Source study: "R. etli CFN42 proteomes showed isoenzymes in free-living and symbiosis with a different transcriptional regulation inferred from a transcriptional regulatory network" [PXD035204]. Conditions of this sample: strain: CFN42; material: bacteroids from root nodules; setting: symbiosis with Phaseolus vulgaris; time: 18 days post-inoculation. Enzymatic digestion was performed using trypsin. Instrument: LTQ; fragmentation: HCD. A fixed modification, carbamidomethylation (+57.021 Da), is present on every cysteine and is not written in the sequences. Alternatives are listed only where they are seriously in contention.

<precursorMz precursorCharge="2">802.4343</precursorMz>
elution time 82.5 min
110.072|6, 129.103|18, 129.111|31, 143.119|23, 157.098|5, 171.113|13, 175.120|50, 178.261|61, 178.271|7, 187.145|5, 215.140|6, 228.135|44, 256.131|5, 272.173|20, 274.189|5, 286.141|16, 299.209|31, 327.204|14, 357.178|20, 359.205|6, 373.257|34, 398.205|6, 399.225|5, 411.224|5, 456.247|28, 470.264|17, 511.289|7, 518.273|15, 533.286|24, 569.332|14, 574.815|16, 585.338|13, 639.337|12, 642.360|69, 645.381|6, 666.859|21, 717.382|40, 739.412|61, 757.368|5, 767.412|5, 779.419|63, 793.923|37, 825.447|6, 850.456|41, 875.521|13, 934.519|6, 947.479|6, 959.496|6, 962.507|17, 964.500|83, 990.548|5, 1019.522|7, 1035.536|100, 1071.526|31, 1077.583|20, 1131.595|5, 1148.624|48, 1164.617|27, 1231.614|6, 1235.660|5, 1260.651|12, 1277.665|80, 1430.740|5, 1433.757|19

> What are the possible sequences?
AVGVEIANAHGPDVVR, near certain, 99%

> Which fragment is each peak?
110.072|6 [immonium H], 129.103|18 [internal VG-CO], 129.111|31 [unknown], 143.119|23 [a2], 157.098|5 [internal VG], 171.113|13 [b2], 175.120|50 [y1], 178.261|61 [unknown], 178.271|7 [unknown], 187.145|5 [unknown], 215.140|6 [unknown], 228.135|44 [b3], 256.131|5 [unknown], 272.173|20 [unknown], 274.189|5 [y2], 286.141|16 [internal GVE], 299.209|31 [a4], 327.204|14 [b4], 357.178|20 [unknown], 359.205|6 [unknown], 373.257|34 [y3], 398.205|6 [unknown], 399.225|5 [internal GVEI], 411.224|5 [internal PDVV], 456.247|28 [b5], 470.264|17 [unknown], 511.289|7 [unknown], 518.273|15 [y10 2+], 533.286|24 [unknown], 569.332|14 [b6], 574.815|16 [y11 2+], 585.338|13 [y5], 639.337|12 [y12 2+], 642.360|69 [y6], 645.381|6 [unknown], 666.859|21 [unknown], 717.382|40 [y14 2+], 739.412|61 [unknown], 757.368|5 [unknown], 767.412|5 [unknown], 779.419|63 [y7], 793.923|37 [prec-NH3 2+], 825.447|6 [b9], 850.456|41 [y8], 875.521|13 [unknown], 934.519|6 [a10], 947.479|6 [y9-NH3], 959.496|6 [unknown], 962.507|17 [b10], 964.500|83 [y9], 990.548|5 [unknown], 1019.522|7 [b11], 1035.536|100 [y10], 1071.526|31 [unknown], 1077.583|20 [unknown], 1131.595|5 [y11-NH3], 1148.624|48 [y11], 1164.617|27 [unknown], 1231.614|6 [b13], 1235.660|5 [unknown], 1260.651|12 [unknown], 1277.665|80 [y12], 1430.740|5 [unknown], 1433.757|19 [y14]

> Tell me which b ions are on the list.
b2, b3, b4, b5, b6, b9, b10, b11 and b13.

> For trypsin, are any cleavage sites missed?
Missed sites: 0.

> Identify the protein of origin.
Probable FAD-dependent L-sorbose dehydrogenase protein (RHE_CH01728, Q2K9G3), residues 183 to 198.